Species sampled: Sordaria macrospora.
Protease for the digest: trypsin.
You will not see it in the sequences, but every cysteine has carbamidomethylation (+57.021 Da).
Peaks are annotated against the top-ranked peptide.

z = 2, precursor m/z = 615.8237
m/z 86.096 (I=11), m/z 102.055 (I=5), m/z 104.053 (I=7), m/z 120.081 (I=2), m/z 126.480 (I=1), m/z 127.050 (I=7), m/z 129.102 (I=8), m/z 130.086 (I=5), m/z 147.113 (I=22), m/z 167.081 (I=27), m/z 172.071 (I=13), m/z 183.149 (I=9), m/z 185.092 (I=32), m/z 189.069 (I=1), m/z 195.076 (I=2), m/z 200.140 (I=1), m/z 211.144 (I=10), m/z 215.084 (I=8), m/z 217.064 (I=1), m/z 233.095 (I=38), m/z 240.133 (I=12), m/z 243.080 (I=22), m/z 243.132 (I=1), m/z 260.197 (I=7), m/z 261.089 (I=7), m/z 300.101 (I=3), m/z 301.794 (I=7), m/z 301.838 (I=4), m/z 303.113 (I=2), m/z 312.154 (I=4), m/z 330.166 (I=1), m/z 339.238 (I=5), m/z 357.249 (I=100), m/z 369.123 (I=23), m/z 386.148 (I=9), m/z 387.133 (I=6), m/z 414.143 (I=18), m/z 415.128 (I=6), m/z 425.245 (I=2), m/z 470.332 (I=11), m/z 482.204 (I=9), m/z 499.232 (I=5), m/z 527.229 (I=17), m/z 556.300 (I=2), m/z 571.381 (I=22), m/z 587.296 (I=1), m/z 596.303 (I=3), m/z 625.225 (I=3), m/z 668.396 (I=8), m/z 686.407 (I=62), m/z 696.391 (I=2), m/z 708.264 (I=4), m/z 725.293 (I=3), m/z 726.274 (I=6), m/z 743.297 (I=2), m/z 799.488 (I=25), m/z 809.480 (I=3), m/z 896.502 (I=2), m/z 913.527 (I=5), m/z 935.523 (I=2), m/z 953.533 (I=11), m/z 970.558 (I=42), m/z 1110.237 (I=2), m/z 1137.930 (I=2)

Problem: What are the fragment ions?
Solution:
357.249,y3
686.407,y6
970.558,y9
233.095,a2
799.488,y7
571.381,y5
243.080,b2-H2O
147.113,y1
414.143,b4-H2O
527.229,b5-H2O
172.071,internal GN
86.096,imm(L/I)
470.332,y4
953.533,y9-NH3
211.144,internal LP
183.149,internal LP-CO
668.396,y6-H2O
129.102,y1-H2O
260.197,y2
261.089,b2
104.053,imm(M)
415.128,b4-NH3
913.527,y8
130.086,y1-NH3
102.055,a1
339.238,y3-H2O
312.154,internal IDT-H2O
300.101,b3-H2O
743.297,b7-H2O
896.502,y8-NH3
303.113,internal MGN
330.166,internal IDT
189.069,internal MG

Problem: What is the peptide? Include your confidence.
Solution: EMGNIDTLPLK, confident

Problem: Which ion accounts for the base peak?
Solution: m/z 357.249 is labelled y3, which refers to the last 3 residues (PLK), charge 1+.

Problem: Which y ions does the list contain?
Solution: y1, y2, y3, y4, y5, y6, y7, y8 and y9.